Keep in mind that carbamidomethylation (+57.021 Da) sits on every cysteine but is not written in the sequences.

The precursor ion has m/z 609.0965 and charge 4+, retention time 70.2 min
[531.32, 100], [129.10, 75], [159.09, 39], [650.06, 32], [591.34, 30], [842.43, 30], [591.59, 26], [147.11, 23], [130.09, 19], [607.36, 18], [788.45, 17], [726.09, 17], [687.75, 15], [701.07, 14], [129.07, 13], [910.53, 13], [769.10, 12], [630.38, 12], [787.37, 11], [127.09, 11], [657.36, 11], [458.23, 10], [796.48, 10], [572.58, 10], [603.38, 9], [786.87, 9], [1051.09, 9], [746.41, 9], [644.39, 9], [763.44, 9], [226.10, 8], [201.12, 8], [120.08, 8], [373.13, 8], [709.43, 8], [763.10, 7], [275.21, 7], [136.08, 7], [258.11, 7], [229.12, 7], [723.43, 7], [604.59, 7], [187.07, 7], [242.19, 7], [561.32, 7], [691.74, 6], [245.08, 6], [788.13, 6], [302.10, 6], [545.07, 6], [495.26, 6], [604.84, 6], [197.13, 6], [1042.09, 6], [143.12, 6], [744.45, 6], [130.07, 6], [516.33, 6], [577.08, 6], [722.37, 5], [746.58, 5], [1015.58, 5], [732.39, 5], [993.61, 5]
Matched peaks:
147.11,y1
796.48,y14++
531.32,y14+++
910.53,y16++
607.36,y16+++
650.06,y17+++
687.75,y18+++
726.09,y19+++
769.10,y20+++
577.08,y20++++
591.34,y21++++
129.07,b2
258.11,b3
373.13,b4
842.43,b8
1051.09,b20++
701.07,b20+++
763.10,b21+++
129.10,y1-H2O
130.09,y1-NH3
1042.09,b20-H2O++
604.59,prec-H2O++++
604.84,prec-NH3++++
187.07,GE internal
197.13,VP internal
201.12,DL-CO internal
229.12,DL internal
242.19,LK internal
245.08,ED internal
302.10,GED internal
159.09,imm W
591.59,y21++++ M+1
Suggested sequence: AGEDLKIDVPIRGRPIPSVSWK, probability 90%
Calculated mass: 2432.3540 Da | Mass error: +1.2 ppm | Share of listed intensity explained: 70% | Bonds covered: 9 of 21 | Organism: Pogona vitticeps | Neutral mass: 2432.357 Da

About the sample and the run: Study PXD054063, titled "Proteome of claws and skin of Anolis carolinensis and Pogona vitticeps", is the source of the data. Species in the dataset: Anolis carolinensis and Pogona vitticeps. Sample conditions: material: back skin. Protein digestion was performed with trypsin. Setup: Orbitrap Exploris 480, HCD.